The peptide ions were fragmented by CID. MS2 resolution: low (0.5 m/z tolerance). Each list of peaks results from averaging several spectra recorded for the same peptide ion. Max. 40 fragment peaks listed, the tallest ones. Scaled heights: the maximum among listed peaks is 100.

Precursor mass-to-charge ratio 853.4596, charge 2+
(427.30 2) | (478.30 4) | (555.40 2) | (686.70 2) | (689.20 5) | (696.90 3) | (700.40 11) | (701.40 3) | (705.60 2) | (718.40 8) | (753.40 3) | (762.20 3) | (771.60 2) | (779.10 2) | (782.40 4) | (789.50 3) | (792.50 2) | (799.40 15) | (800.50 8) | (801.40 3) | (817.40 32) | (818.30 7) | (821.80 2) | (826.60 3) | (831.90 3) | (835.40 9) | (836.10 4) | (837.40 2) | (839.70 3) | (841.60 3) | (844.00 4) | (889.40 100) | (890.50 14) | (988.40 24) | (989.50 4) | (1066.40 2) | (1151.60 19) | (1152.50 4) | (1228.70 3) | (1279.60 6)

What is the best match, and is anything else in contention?
SLLLQYVPSNISSER (confidence 99%)

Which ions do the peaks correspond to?
478.30 -> y4, 792.50 -> y7, 889.40 -> y8, 988.40 -> y9, 1151.60 -> y10, 1279.60 -> y11, 696.90 -> y12^2, 753.40 -> y13^2, 427.30 -> b4, 555.40 -> b5, 718.40 -> b6, 817.40 -> b7, 1228.70 -> b11, 700.40 -> b6-H2O, 799.40 -> b7-H2O, 789.50 -> a7, 800.50 -> b7-H2O M+1, 818.30 -> b7 M+1, 890.50 -> y8 M+1, 989.50 -> y9 M+1, 1152.50 -> y10 M+1

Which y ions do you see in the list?
y4, y7, y8, y9, y10, y11, y12 and y13.